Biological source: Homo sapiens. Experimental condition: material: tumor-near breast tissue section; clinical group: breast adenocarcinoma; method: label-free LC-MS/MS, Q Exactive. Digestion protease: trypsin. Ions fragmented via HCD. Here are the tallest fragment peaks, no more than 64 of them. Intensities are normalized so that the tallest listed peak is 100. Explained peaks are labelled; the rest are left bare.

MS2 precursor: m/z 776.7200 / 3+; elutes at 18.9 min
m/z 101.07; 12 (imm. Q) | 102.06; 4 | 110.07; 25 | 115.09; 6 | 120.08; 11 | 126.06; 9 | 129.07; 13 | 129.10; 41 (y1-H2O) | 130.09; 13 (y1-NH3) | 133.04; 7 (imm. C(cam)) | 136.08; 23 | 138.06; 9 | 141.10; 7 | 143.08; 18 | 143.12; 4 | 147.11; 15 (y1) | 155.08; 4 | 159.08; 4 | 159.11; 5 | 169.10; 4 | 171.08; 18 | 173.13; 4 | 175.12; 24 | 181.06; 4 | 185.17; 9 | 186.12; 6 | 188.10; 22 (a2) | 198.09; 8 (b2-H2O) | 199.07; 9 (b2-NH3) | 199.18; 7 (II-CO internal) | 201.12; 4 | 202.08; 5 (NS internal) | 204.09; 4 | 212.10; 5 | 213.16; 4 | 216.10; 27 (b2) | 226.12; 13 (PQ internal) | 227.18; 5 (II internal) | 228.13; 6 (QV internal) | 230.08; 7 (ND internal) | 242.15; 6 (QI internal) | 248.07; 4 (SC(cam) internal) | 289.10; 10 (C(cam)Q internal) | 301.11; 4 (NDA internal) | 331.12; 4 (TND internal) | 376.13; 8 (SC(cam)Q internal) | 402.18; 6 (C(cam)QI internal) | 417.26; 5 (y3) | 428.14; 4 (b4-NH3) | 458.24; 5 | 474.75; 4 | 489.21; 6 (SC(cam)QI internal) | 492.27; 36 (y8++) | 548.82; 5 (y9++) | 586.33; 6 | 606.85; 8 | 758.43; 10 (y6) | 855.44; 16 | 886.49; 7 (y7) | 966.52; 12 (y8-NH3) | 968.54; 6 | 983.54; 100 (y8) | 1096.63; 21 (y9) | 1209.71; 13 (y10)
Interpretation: NTNDANSC(cam)QIIIPQNQVNRK with an M+1 precursor (confidence 45%); else NTN(deam)DANSC(cam)QIIIPQNQVNRK (confidence 20%); else NTNDAN(deam)SC(cam)QIIIPQNQVNRK (confidence 15%); else NTNDANSC(cam)Q(deam)IIIPQNQVNRK (confidence 10%)